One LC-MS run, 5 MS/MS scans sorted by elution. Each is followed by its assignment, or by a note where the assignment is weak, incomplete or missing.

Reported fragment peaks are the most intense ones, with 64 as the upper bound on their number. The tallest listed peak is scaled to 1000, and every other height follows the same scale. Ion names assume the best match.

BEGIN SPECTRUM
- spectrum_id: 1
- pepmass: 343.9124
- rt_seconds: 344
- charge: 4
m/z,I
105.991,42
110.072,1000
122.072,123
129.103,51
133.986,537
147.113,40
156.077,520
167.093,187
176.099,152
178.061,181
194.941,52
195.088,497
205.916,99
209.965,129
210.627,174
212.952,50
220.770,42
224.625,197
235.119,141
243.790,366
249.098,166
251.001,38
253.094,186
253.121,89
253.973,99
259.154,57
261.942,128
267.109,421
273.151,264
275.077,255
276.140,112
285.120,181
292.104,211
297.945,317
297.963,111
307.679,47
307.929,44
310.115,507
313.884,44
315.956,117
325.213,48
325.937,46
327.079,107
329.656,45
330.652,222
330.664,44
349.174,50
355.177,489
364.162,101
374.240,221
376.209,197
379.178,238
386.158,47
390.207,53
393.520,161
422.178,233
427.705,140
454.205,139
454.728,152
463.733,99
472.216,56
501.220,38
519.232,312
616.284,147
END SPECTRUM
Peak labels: Imm-H at 110.07; y1 at 156.08; b3 at 310.12; b2 at 195.09; y9 3+ at 355.18; y2-H2O at 267.11; y4 at 519.23; b7 2+ at 379.18; y3 at 422.18; b6 2+ at 330.65; b3-H2O at 292.10; a2 at 167.09; int HD at 253.09; y2 at 285.12; y10 3+ at 393.52; y8-H2O 2+ at 454.73; y5 at 616.28; int PH at 235.12; b8 2+ at 427.71; int PHE at 364.16; y8 2+ at 463.73; b7 3+ at 253.12; y11 4+ at 329.66; b6 3+ at 220.77; y4-H2O at 501.22
Shortlist:
1. GHDHRGPPPHEH, 99%
Formula: C58H81N23O17
Calculated mass: 1371.6181 Da
From protein: Serine/threonine-protein phosphatase 1 regulatory subunit 10 (PPP1R10, Q96QC0)
Position in protein: 869-880

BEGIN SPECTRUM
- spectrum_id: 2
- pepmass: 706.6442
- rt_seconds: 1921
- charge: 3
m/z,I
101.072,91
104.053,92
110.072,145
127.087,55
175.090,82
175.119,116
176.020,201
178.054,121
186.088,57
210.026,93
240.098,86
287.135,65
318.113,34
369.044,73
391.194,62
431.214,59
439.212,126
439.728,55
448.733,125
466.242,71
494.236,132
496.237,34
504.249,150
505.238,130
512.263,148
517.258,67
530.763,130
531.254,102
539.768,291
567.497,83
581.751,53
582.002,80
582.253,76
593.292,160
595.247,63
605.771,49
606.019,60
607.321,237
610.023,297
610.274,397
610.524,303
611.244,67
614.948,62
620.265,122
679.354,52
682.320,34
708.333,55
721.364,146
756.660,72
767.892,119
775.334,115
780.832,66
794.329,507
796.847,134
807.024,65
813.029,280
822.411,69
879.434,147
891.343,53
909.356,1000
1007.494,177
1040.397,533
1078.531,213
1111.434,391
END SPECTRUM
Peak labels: y8 at 909.36; y9 at 1040.40; y7 at 794.33; y10 at 1111.43; b11 2+ at 539.77; b6 at 607.32; b11 at 1078.53; b10 at 1007.49; b10 2+ at 504.25; b9 at 879.43; b7 at 721.36; Imm-H at 110.07; b5 at 494.24; y4 at 505.24; b11-H2O 2+ at 530.76; y5 at 620.27; y1 at 175.12; b11-NH3 2+ at 531.25; Imm-M at 104.05; Imm-Q at 101.07; a5 at 466.24; b8 at 822.41; y11-H2O 2+ at 611.24; y2-NH3 at 287.14; y3 at 391.19; b9-H2O 2+ at 431.21; int GQ at 186.09; y8-H2O at 891.34; int AMD at 318.11
Shortlist:
1. ADGHLINTGQAMDSSDNSER, 99%
Formula: C82H132N28O36S
Calculated mass: 2116.9080 Da
From protein: Transcription factor Sp3 (SP3, Q02447)
Position in protein: 292-311

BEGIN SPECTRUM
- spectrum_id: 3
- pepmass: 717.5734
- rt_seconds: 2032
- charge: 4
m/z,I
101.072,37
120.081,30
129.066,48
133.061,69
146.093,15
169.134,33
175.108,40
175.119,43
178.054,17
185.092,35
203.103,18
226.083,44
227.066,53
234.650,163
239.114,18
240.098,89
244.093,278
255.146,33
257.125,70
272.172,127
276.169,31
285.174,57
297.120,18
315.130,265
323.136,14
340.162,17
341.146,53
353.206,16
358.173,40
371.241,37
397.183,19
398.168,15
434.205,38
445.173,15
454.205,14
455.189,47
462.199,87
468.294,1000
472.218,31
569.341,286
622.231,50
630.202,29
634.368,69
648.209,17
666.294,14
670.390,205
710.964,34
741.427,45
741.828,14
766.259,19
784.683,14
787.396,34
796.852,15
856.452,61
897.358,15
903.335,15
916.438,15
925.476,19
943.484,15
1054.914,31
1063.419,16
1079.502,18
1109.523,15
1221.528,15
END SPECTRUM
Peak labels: y4 at 468.29; y5 at 569.34; int EN at 244.09; y6 at 670.39; y4 2+ at 234.65; y2 at 272.17; y8 at 856.45; y5 2+ at 285.17; y7 at 741.43; int EN-H2O at 226.08; y1 at 175.12; int TT-CO at 175.11; y3 at 371.24; Imm-Q at 101.07; int TT-H2O at 185.09; y2-NH3 at 255.15; y5-H2O 2+ at 276.17; Imm-F at 120.08; y9-H2O at 925.48; int TT at 203.10; y9 at 943.48; b8-H2O at 916.44
Shortlist:
1. LETKDQ[Deamidated]AFC[Carbamidomethyl]KQENEDSSDATTPVPR, 50%
2. LETKDQAFC[Carbamidomethyl]KQENEDSSDATTPVPR selected as M+1, 15%
3. LETKDQAFC[Carbamidomethyl]KQEN[Deamidated]EDSSDATTPVPR, 15%
4. LETKDQAFC[Carbamidomethyl]KQ[Deamidated]ENEDSSDATTPVPR, 10%
From protein: Nuclear factor related to kappa-B-binding protein (NFRKB, Q6P4R8)
Position in protein: 479-503

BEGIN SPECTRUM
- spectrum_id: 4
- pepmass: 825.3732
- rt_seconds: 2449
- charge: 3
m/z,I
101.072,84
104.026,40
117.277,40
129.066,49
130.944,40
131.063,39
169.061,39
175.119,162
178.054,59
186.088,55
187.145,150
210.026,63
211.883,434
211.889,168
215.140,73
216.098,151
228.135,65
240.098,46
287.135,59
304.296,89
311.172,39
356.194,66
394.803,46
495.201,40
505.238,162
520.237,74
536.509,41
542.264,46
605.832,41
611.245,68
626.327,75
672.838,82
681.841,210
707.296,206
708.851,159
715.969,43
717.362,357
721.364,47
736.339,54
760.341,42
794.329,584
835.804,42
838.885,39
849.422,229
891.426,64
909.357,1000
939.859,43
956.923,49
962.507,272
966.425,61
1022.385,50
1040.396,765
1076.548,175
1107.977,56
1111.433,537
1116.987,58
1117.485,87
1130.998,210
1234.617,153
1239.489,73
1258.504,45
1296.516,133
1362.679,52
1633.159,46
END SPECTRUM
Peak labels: y8 at 909.36; y9 at 1040.40; y7 at 794.33; y10 at 1111.43; b15 2+ at 717.36; b10 at 962.51; b9 at 849.42; b14 2+ at 681.84; y6 at 707.30; b11 at 1076.55; y1 at 175.12; y4 at 505.24; b15-NH3 2+ at 708.85; b13 at 1234.62; int NT at 216.10; y12 at 1296.52; a2 at 101.07; b14-H2O 2+ at 672.84; y11 at 1239.49; y11-H2O 2+ at 611.25; b4 at 356.19; int IN at 228.14; y18 2+ at 966.43; y2-NH3 at 287.14; y21-NH3 2+ at 1107.98; int NA at 186.09; b8 at 736.34; b14 at 1362.68; y9-H2O at 1022.39; b2 at 129.07; b6 at 542.26
Shortlist:
1. AGINADGHLINTGQAMDSSDNSER selected as M+1, 90%
Formula: C97H157N33O41S
Calculated mass: 2472.0935 Da
From protein: Transcription factor Sp3 (SP3, Q02447)
Position in protein: 288-311

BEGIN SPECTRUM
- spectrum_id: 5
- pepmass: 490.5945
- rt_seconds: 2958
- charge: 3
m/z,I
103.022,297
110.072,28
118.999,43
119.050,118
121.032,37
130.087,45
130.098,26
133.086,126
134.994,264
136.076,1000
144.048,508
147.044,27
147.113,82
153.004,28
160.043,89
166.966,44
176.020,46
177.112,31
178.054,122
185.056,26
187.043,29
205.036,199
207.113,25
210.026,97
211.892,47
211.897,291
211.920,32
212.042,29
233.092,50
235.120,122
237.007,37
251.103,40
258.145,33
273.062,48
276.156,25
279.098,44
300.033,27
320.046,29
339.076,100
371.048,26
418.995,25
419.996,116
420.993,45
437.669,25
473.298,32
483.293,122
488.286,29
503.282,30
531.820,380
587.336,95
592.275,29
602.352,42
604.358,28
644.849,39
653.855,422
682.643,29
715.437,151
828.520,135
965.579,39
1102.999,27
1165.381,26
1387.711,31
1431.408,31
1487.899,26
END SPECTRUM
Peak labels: Imm-Y at 136.08; y11 2+ at 653.86; y9 2+ at 531.82; y6 at 715.44; y7 at 828.52; int PH at 235.12; y8 2+ at 483.29; y10-H2O 2+ at 587.34; y1 at 147.11; y1-NH3 at 130.09; b2 at 279.10; y5 at 602.35; a2 at 251.10; y8 at 965.58; y11-H2O 2+ at 644.85; y2-H2O at 258.15; y4 at 503.28; Imm-H at 110.07; y2 at 276.16
Shortlist:
1. YDEPHLLVNIEK, 99%
Formula: C67H104N16O21
Calculated mass: 1468.7562 Da
From protein: Myb/SANT-like DNA-binding domain-containing protein 4 (MSANTD4, Q8NCY6)
Position in protein: 198-209

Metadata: Sampled organism(s): Homo sapiens. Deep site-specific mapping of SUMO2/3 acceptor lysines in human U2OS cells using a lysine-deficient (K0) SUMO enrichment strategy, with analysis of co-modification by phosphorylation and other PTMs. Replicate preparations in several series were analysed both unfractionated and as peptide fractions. Sample details: strain: U2OS; material: cells; method: Q Exactive HF; fraction: F1. Fragmentation was done with HCD.